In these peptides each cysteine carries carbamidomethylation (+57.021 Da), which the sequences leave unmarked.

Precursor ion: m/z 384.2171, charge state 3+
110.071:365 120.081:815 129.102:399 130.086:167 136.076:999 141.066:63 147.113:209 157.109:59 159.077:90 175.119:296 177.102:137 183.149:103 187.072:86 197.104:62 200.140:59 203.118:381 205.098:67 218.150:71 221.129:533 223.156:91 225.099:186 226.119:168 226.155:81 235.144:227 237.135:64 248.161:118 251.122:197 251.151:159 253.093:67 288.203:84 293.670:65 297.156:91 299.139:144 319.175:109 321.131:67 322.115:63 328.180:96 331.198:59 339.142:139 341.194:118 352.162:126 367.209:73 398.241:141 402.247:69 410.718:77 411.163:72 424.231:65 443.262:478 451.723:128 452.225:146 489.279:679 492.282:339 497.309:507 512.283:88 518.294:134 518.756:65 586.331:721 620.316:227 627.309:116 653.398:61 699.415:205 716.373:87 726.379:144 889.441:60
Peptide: INSHLPSNIR - near certain, 99%
Modifications: none | Elemental formula: C49H83N17O15 | Share of listed intensity explained: 26% | Organism: Cricetulus griseus | Order not fixed by the main ion series: I1-H4
Fragment matches: 175.12 [y1 +R]; 288.20 [y2 +I]; 402.25 [y3 +N]; 489.28 [y4 +S]; 586.33 [y5 +P]; 293.67 [y5(2+)]; 699.42 [y6 +L]; 452.23 [b4]; 157.11 [y1-H2O]; 297.16 [b3-H2O]; 200.14 [a2]; 424.23 [a4]; 321.13 [internal-NSH-H2O]; 339.14 [internal-NSH]; 110.07 [imm. H]

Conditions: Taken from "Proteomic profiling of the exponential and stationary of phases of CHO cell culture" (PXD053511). This one is from Cricetulus griseus. Recorded for this sample: strain: CHO-K1GS (non-antibody producing); material: cell pellet; medium: CD FortiCHO with 4 mM L-glutamine; treatment: cycloheximide before harvest; dose: 100 µg/ml for 5 min; time: 96 h (exponential phase). Cleavage enzyme: trypsin. Instrument used: Orbitrap Eclipse. Fragmentation used: HCD.